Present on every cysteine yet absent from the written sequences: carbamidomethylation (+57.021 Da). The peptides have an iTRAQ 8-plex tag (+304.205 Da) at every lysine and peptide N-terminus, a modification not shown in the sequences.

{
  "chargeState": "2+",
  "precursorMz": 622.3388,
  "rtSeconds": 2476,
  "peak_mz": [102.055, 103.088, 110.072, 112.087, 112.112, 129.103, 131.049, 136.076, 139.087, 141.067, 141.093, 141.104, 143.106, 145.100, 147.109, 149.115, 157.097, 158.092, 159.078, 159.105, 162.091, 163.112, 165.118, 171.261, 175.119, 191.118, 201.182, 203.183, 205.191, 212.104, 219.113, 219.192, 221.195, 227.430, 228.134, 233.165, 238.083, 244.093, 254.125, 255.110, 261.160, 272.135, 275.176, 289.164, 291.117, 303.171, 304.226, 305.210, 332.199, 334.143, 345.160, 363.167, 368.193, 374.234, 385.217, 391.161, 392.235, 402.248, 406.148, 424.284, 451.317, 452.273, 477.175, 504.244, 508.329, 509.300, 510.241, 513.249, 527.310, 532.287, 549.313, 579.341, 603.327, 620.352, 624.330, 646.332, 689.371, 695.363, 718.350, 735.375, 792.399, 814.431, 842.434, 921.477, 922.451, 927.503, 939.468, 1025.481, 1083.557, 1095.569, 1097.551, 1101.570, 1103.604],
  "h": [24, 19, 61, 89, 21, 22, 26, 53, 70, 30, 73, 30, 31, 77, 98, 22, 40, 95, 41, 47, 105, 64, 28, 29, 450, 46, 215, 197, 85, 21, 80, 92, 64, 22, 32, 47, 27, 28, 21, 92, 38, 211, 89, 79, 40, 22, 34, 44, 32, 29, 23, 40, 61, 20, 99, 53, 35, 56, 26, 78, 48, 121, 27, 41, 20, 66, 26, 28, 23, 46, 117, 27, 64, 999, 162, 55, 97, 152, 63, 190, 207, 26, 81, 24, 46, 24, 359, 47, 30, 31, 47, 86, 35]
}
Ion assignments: 175.119 y1 +R; 289.164 y2 +N; 402.248 y3 +L; 549.313 y4 +F; 620.352 y5 +A; 735.375 y6 +N(+0.98); 368.193 y6²⁺; 792.399 y7 +G; 509.300 b2 +FG; 624.330 b3 +N(+0.98); 695.363 b4 +A; 842.434 b5 +F; 158.092 y1-NH3; 272.135 y2-NH3; 385.217 y3-NH3; 532.287 y4-NH3; 603.327 y5-NH3; 718.350 y6-NH3; 424.284 a1; 191.118 internal AF-CO; 219.113 internal AF; 228.134 internal LN; 233.165 internal FL-CO; 244.093 internal GN(+0.98)A; 261.160 internal FL; 332.199 internal AFL; 391.161 internal GN(+0.98)AF; 112.087 imm R-NH3
Candidate sequences:
1) FGN(+0.98)AFLNR, probability 0.99
PTMs: deamidation on N3 | Monoisotopic mass: 1242.6664 Da | Precursor error: -2.7 ppm | Measured neutral mass: 1242.663 Da

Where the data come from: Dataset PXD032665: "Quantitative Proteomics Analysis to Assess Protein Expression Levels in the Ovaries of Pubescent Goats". Sample: Capra hircus. Digested with trypsin. The instrument in this experiment was Q Exactive HF.